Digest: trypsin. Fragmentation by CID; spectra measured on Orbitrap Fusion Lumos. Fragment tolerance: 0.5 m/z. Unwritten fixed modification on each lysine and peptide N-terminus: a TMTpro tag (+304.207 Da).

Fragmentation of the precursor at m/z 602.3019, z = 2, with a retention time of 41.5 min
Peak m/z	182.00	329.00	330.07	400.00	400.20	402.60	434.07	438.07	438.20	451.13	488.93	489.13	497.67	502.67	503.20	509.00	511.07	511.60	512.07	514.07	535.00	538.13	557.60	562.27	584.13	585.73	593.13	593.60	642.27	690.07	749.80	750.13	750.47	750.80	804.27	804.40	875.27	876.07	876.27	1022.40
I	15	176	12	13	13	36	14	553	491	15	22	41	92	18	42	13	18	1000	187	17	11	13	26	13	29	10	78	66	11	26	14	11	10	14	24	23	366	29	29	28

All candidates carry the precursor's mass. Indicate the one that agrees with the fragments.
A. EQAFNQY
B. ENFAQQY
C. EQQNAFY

It is C, EQQNAFY.

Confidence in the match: 99%
Assigned peaks: b5+ = 875.27; y2+ = 329.00; p-H2O++ = 593.13; b5+ 13C = 876.07; b6+ = 1022.40; b4+ = 804.27